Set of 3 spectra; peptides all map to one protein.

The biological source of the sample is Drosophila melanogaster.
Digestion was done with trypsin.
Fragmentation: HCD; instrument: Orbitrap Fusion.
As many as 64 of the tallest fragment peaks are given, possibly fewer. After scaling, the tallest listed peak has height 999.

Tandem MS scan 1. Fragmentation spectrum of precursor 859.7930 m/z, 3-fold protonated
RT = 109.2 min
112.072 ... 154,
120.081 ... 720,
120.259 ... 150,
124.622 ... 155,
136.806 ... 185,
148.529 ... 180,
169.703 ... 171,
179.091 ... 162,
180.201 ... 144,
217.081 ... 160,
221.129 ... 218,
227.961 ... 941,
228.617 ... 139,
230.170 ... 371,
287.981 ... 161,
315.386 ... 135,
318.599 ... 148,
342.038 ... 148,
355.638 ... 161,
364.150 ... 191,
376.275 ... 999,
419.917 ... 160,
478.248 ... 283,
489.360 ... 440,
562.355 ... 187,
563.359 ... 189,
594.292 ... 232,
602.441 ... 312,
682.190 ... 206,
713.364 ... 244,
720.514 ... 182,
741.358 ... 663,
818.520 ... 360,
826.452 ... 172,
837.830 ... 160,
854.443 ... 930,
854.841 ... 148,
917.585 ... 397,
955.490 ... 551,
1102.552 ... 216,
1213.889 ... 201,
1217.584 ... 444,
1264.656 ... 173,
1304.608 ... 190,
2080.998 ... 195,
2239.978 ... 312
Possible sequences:
#1 (+229.16)-GFC(+57.02)FITFDSEQVVTDLLK(+229.16) (almost certain, 99%)
Fragment matches: imm(F) at 120.081, int. SE at 217.081, cleaved tag at 230.170, int. TFD at 364.150, y1 at 376.275, y2 at 489.360, b3 at 594.292, y3 at 602.441, a4 at 713.364, b4 at 741.358, y5 at 818.520, a5 at 826.452, b5 at 854.443, y6 at 917.585, b6 at 955.490, b7 at 1102.552, b8 at 1217.584, b9 at 1304.608

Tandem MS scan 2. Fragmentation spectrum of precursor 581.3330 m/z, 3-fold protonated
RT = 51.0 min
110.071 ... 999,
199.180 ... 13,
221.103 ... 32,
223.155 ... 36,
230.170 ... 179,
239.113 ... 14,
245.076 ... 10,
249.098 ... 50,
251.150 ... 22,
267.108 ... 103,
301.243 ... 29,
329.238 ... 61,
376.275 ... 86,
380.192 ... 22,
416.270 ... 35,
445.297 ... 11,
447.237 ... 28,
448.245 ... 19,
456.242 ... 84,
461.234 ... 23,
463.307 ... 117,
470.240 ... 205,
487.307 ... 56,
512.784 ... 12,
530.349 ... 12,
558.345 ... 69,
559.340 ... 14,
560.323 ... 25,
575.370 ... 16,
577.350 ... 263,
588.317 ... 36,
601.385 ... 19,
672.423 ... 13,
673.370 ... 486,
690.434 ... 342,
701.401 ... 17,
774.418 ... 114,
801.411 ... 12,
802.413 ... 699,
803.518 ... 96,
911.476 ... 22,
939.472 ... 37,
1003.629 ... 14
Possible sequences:
#1 (+229.16)-VSAADEHIINSK(+229.16) (almost certain, 99%)
Fragment matches: imm(H) at 110.071, y2-H2O²⁺ at 223.155, cleaved tag at 230.170, int. EH-CO at 239.113, int. DE at 245.076, int. EH-H2O at 249.098, int. HI at 251.150, int. EH at 267.108, a1 at 301.243, b1 at 329.238, y1 at 376.275, int. EHI at 380.192, b2 at 416.270, y2-H2O at 445.297, b7-H2O²⁺ at 461.234, y2 at 463.307, b7²⁺ at 470.240, b3 at 487.307, a4 at 530.349, b4 at 558.345, y3-H2O at 559.340, y3-NH3 at 560.323, y3 at 577.350, y4-H2O at 672.423, b5 at 673.370, y4 at 690.434, a6 at 774.418, b6 at 802.413, y5 at 803.518, a7 at 911.476, b7 at 939.472

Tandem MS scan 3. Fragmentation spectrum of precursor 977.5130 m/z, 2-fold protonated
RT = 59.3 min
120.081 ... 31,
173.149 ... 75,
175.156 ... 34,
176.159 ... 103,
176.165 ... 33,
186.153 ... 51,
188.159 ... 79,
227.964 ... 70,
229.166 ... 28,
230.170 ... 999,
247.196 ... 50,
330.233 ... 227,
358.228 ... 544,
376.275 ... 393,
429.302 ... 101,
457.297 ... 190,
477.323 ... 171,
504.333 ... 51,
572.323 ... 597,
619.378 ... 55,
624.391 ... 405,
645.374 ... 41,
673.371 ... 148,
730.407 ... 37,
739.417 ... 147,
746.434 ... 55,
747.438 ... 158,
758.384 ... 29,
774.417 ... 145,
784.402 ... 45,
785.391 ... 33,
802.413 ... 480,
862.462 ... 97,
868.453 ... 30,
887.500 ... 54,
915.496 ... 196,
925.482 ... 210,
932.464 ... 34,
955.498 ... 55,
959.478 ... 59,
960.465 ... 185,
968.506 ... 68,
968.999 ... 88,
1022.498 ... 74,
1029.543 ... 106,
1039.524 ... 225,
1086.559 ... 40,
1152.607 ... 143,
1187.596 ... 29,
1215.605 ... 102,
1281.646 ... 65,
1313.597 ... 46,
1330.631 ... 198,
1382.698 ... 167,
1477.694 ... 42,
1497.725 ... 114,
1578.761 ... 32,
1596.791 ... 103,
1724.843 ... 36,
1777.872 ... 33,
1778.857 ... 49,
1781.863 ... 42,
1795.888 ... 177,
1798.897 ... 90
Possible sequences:
#1 (+229.16)-QVDTEINGEDFTK(+229.16) (almost certain, 99%)
Fragment matches: imm(F) at 120.081, cleaved tag at 230.170, a1 at 330.233, b1 at 358.228, y1 at 376.275, a2 at 429.302, b2 at 457.297, y2 at 477.323, b3 at 572.323, y3 at 624.391, a4 at 645.374, b4 at 673.371, y4 at 739.417, a5 at 774.417, b5-H2O at 784.402, b5-NH3 at 785.391, b5 at 802.413, y5 at 868.453, a6 at 887.500, b6 at 915.496, y6 at 925.482, precursor-H2O²⁺ at 968.506, precursor-NH3²⁺ at 968.999, y7-NH3 at 1022.498, b7 at 1029.543, y7 at 1039.524, b8 at 1086.559, y8 at 1152.607, b9 at 1215.605, y9 at 1281.646, b10-NH3 at 1313.597, b10 at 1330.631, y10 at 1382.698, b11 at 1477.694, y11 at 1497.725, y12 at 1596.791

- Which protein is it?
  RNA-binding protein squid (sqd, Q08473).

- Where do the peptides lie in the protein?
  QVDTEINGEDFTK (6-18), VSAADEHIINSK (113-124), GFCFITFDSEQVVTDLLK (178-195).

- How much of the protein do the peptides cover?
  The sequence coverage is 43 of 344 residues, equal to 12%.